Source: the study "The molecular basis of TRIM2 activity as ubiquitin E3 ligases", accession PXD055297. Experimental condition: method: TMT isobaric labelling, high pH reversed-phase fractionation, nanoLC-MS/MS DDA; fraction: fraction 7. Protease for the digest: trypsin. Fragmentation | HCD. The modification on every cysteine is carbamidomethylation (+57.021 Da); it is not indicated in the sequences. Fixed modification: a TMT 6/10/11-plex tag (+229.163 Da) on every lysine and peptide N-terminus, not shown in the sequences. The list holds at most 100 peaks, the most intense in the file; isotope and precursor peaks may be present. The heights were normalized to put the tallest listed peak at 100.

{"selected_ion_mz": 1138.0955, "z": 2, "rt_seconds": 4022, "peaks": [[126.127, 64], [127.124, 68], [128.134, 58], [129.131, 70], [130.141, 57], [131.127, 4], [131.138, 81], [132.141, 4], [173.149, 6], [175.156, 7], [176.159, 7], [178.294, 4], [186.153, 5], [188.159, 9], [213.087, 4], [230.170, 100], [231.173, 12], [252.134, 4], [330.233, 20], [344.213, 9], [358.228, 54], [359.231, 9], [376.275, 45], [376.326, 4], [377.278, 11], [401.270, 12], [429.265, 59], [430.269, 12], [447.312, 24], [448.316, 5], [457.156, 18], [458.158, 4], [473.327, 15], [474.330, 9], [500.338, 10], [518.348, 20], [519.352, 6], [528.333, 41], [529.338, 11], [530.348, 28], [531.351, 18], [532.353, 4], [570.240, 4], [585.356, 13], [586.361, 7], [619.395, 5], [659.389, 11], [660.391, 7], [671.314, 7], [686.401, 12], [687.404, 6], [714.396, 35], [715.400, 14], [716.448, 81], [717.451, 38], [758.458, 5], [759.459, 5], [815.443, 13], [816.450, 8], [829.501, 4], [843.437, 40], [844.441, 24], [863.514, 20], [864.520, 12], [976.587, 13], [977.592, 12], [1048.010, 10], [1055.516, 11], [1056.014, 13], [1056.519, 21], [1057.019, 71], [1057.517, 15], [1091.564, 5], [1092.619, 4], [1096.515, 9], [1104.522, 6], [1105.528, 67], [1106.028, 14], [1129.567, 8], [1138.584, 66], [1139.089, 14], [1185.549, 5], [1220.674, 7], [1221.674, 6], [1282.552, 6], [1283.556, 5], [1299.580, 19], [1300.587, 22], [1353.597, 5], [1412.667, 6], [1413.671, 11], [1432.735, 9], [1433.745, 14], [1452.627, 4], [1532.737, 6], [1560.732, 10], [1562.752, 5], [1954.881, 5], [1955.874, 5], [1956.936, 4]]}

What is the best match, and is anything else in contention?
1. QAVGEEPDEDLFPTAAK (firm)

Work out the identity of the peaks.
| m/z | ion |
|---|---|
| 230.170 | tag ion |
| 131.138 | reporter |
| 716.448 | y5 |
| 129.131 | reporter |
| 127.124 | reporter |
| 126.127 | reporter |
| 429.265 | b2 |
| 128.134 | reporter |
| 130.141 | reporter |
| 358.228 | b1 |
| 376.275 | y1 |
| 528.333 | b3 |
| 843.437 | b6 |
| 717.451 | y5+i |
| 714.396 | b5 |
| 447.312 | y2 |
| 844.441 | b6+i |
| 1300.587 | b10+i |
| 518.348 | y3 |
| 330.233 | a1 |
| 863.514 | y6 |
| 1299.580 | b10 |
| 457.156 | internal PDED |
| 715.400 | b5+i |
| 1433.745 | y11+i |
| 815.443 | a6 |
| 585.356 | b4 |
| 864.520 | y6+i |
| 430.269 | b2+i |
| 231.173 | tag ion+i |
| 686.401 | a5 |
| 401.270 | a2 |
| 377.278 | y1+i |
| 529.338 | b3+i |
| 1413.671 | b11+i |
| 1055.516 | b8 |
| 500.338 | a3 |
| 1432.735 | y11 |
| 359.231 | b1+i |
| 816.450 | a6+i |
| 586.361 | b4+i |
| 1220.674 | y9 |
| 1412.667 | b11 |
| 1221.674 | y9+i |
| 687.404 | a5+i |
| 519.352 | y3+i |
| 1282.552 | b10-17 |
| 1283.556 | b10-17+i |
| 619.395 | y4 |
| 448.316 | y2+i |
| 213.087 | internal PD |
| 458.158 | internal PDED+i |
| 132.141 | reporter+i |
| 570.240 | internal PDEDL |

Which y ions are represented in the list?
y1, y2, y3, y4, y5, y6, y9 and y11.

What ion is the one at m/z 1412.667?
The annotation at m/z 1412.667 is b11, which stands for the first 11 residues (QAVGEEPDEDL), charge 1+.

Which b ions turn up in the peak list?
b1, b2, b3, b4, b5, b6, b8, b10 and b11.